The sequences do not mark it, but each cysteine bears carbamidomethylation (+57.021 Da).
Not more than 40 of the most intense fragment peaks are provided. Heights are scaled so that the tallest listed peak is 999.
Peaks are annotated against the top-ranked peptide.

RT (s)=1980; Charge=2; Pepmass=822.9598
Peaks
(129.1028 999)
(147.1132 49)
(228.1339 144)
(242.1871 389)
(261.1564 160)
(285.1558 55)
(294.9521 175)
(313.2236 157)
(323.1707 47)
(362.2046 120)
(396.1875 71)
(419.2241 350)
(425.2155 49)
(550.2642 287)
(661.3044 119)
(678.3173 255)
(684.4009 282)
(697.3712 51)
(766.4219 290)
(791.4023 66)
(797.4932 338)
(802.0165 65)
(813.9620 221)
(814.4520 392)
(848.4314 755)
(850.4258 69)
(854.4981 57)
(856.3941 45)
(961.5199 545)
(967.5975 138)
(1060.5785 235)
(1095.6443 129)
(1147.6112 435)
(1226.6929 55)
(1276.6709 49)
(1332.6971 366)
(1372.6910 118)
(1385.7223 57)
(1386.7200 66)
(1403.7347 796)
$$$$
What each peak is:
y1 147.11
y2 261.16
y3 362.20
y4 419.22
y5 550.26
y6 678.32
y7 791.40
y8 848.43
y9 961.52
y10 1060.58
y11 1147.61
y13 1332.70
y14 1403.73
y15++ 766.42
b2 242.19
b3 313.22
b7 684.40
b8 797.49
b9 854.50
b10 967.60
b11 1095.64
b12 1226.69
y1-H2O 129.10
y6-NH3 661.30
y14-H2O 1385.72
y14-NH3 1386.72
precursor-H2O++ 813.96
precursor-NH3++ 814.45
Suggested sequence: LKAGQSVIGLQMGTNK
Chance of being right: 99%
Competing matches: none in contention
Modifications: none | Molecular formula: C70H125N21O22S | Cleavages seen: 14 of 15 | Protein match: Calponin-3 (CNN3, Q15417) | Protein positions: 157-172 | Protein's organism: Homo sapiens | Neutral mass: 1643.905 Da | Order not fixed by the main ion series: G4-Q5

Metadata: Sample species: Homo sapiens. Digestion: trypsin. MS/MS fragmentation: HCD.